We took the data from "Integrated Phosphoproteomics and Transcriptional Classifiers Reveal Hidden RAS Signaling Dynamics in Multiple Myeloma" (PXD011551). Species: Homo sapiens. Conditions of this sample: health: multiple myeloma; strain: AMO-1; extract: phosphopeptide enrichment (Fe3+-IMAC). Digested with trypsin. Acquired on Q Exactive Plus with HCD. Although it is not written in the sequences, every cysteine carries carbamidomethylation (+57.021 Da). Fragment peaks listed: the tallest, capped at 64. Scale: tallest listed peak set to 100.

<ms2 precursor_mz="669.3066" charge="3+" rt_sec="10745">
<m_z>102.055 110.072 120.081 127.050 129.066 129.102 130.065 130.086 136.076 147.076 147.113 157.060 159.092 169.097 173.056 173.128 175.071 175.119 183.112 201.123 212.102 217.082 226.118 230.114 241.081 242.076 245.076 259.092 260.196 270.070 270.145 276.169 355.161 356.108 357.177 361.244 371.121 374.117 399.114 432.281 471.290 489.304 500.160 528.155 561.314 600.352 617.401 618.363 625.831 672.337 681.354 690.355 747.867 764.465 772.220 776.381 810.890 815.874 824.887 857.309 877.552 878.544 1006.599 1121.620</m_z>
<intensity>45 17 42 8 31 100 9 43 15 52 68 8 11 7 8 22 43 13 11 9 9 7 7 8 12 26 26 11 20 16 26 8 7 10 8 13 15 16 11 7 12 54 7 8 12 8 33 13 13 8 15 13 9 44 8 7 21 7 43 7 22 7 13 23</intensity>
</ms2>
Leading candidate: SSLS(+79.97)GDEEDELFKGATLK
Assignment confidence: high, 98%
Competing matches: none
Calculated mass: 2004.8929 Da
Share of listed intensity explained: 77%
Cleavages seen: 15 of 17
Protein's organism: Homo sapiens
Neutral mass: 2004.898 Da
Peak annotations:
102.055 imm(E)
120.081 imm(F)
129.066 int(GA)
129.102 y1-H2O
130.086 y1-NH3
147.076 a2
147.113 y1
157.060 b2-H2O
173.056 int(GD)
173.128 int(SL-CO)
175.071 b2
183.112 int(SL-H2O)
201.123 int(SL)
212.102 int(GAT-H2O)
217.082 int(DE-CO)
230.114 int(GAT)
241.081 int(EE-H2O)
245.076 int(DE)
259.092 int(EE)
260.196 y2
270.145 b3-H2O
276.169 int(FK)
356.108 int(DEE-H2O)
357.177 b4-H3PO4
361.244 y3
374.117 int(DEE)
432.281 y4
471.290 y5-H2O
489.304 y5
561.314 y10 2+
617.401 y6
625.831 y11 2+
681.354 y12-H2O 2+
690.355 y12 2+
747.867 y13 2+
764.465 y7
776.381 y14 2+
810.890 y15-H3PO4 2+
877.552 y8
1006.599 y9
1121.620 y10